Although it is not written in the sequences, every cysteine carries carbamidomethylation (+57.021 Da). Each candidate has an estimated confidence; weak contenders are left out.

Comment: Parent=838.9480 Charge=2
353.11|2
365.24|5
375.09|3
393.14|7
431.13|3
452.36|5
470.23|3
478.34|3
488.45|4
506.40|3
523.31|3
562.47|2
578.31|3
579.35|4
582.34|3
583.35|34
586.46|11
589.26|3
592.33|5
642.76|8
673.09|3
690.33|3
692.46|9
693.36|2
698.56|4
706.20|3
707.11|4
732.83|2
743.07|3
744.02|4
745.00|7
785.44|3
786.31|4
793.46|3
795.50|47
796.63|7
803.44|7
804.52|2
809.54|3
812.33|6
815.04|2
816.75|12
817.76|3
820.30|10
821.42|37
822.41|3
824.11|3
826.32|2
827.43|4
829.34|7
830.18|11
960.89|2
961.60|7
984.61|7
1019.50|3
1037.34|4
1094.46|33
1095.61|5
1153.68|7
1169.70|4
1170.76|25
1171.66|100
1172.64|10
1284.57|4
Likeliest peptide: STGFIPIK(+6.02)EDFGPEK(+6.02)
Certainty: near certain
Calculated monoisotopic mass: 1675.8860 Da
Bonds covered: 5 of 14
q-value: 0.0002
Precursor neutral mass: 1675.881 Da
Peak labels: 1171.66 is y10 | 795.50 is y14²⁺ | 583.35 is y5 | 1094.46 is b10 | 830.18 is prec-H2O²⁺ | 586.46 is y10²⁺ | 1172.64 is y10 iso1 | 642.76 is y11²⁺ | 393.14 is b4 | 1153.68 is y10-H2O | 1095.61 is b10 iso1 | 365.24 is a4 | 827.43 is y7 | 506.40 is b5 | 375.09 is b4-H2O | 478.34 is a5

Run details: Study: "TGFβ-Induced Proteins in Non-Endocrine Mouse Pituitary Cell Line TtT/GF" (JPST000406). Source organism: Mus musculus. The study asks which proteins are induced by TGFβ in the mouse pituitary cell line TtT/GF, which has folliculostellate and pericyte-like properties. SILAC was used: vehicle-treated cells in light medium were mixed with heavy-labelled cells treated with TGFβ or with the TGFβ receptor I inhibitor SB431542, in three experiments, with fractionated samples measured twice. Enzyme: trypsin. Analysis was carried out on LTQ Orbitrap. Fragment masses are of low resolution, good to about 0.5 m/z.